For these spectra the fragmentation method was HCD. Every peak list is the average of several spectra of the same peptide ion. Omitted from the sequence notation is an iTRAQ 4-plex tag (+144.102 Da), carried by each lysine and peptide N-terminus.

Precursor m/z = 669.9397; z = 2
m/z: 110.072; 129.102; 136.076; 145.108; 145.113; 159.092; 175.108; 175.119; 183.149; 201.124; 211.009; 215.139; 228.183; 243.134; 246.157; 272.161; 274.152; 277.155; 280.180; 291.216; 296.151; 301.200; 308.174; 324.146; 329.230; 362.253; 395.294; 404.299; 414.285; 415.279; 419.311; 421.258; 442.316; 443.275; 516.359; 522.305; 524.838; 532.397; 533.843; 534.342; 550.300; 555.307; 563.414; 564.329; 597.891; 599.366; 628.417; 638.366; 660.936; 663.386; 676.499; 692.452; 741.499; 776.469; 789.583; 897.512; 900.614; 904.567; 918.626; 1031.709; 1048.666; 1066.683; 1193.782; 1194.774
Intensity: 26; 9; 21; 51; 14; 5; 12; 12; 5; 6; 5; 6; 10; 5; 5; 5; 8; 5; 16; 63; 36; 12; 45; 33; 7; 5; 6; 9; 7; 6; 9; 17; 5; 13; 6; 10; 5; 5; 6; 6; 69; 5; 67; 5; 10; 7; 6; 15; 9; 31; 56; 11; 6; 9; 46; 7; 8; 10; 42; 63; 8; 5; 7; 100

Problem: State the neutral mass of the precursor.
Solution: 1337.865 Da; that is (m/z − 1.00728) times 2.

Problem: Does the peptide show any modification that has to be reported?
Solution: Nope.

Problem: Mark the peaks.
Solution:
mz,ion
291.22,y1 +K
563.41,y2 +K
676.50,y3 +I
789.58,y4 +I
395.29,y4++
918.63,y5 +E
1031.71,y6 +L
516.36,y6++
308.17,b1 +Y
421.26,b2 +L
550.30,b3 +E
663.39,b4 +I
776.47,b5 +I
1048.67,b6 +K
524.84,b6++
900.61,y5-H2O
280.18,a1
522.31,a3
660.94,precursor-H2O++
215.14,LE-CO internal
243.13,LE internal
628.42,EIIK internal
136.08,Imm-Y
145.11,intact tag

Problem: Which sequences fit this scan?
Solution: YLEIIKK - confident

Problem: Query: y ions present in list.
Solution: y1, y2, y3, y4, y5 and y6.